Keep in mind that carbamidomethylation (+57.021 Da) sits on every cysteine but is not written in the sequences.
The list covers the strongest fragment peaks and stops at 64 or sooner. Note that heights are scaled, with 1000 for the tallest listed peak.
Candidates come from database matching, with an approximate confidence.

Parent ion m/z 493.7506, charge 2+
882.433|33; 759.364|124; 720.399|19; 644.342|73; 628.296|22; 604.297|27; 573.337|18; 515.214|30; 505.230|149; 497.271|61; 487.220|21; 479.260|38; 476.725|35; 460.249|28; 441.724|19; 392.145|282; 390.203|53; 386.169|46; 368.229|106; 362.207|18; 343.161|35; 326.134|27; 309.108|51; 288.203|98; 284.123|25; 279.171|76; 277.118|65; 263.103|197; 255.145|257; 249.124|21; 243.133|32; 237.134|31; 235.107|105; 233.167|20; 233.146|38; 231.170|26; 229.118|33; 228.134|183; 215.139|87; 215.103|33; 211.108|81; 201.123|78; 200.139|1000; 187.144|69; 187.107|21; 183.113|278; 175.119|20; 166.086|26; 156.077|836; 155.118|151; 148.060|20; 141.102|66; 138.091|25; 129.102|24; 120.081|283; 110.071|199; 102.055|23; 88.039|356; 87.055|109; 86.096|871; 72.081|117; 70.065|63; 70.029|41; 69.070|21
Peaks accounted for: [(156.08, "y1 +H"), (255.15, "y2 +V"), (368.23, "y3 +L"), (497.27, "y4 +E"), (644.34, "y5 +F"), (759.36, "y6 +D"), (228.13, "b2 +NL"), (343.16, "b3 +D"), (237.13, "y2-H2O"), (479.26, "y4-H2O"), (211.11, "b2-NH3"), (326.13, "b3-NH3"), (87.06, "a1"), (200.14, "a2"), (201.12, "internal LD-CO"), (215.14, "internal EL-CO"), (229.12, "internal LD"), (235.11, "internal DF-CO"), (243.13, "internal EL"), (249.12, "internal FE-CO"), (263.10, "internal DF"), (277.12, "internal FE"), (390.20, "internal FEL"), (392.15, "internal DFE"), (505.23, "internal LDFE"), (72.08, "V immonium"), (86.10, "L/I immonium"), (88.04, "D immonium"), (102.06, "E immonium"), (110.07, "H immonium"), (120.08, "F immonium")]
Match: NLDFELVH
Reliability: near certain
Chemical formula: C45H67N11O14
Calculated monoisotopic mass: 985.4869 Da
Matched intensity: 80%
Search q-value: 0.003
Stretches of unproven order: N1-L2

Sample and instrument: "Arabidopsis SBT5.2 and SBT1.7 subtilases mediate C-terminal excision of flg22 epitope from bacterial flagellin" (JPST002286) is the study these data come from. Recorded for this sample: organism: Arabidopsis thaliana; strain: Columbia; material: leaf apoplastic fluid; genotype: wild type; extract: Lys-C/trypsin digest. Digestion enzyme: trypsin. Note that the data were acquired on Q Exactive with HCD fragmentation.